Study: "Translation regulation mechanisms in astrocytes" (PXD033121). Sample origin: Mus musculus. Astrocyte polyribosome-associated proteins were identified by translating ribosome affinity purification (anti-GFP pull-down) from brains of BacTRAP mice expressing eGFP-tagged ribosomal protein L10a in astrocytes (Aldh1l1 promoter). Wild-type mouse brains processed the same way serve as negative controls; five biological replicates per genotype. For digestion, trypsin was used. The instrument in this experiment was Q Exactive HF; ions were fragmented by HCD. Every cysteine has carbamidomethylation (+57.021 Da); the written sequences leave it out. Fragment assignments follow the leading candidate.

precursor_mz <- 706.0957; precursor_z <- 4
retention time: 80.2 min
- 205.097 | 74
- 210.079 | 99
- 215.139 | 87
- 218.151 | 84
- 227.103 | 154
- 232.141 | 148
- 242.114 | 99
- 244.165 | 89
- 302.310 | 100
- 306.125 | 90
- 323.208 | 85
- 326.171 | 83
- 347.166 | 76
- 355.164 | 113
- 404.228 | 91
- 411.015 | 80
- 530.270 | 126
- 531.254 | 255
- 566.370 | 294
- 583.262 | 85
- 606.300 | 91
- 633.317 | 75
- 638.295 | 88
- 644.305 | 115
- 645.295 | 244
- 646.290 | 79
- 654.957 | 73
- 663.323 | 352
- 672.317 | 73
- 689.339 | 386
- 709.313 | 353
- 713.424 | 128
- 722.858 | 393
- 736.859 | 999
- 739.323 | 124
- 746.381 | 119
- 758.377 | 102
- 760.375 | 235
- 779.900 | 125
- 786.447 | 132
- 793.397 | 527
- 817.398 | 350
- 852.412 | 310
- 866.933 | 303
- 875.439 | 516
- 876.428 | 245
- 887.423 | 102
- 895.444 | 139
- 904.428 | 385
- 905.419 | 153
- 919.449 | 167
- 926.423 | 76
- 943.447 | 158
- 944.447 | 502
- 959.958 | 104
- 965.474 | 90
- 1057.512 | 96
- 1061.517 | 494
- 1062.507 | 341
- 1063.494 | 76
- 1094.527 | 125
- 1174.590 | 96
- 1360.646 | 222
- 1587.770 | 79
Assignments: 736.859 b_13(2+), 793.397 b_14(2+), 689.339 y_6, 904.428 y_9, 663.323 b_12(2+), 817.398 y_8, 866.933 b_15(2+), 760.375 y_7, 895.444 b_16(2+), 242.114 b_3, 404.228 y_3, 606.300 b_11(2+), 583.262 b_6, 218.151 y_2, 672.317 y_6-17
Candidate: [+26.0157]-SGAFGHLFRPDNFIFGQSGAGNNWAK
Confidence in the match: likely
Other candidates: none
Measured neutral mass: 2820.354 Da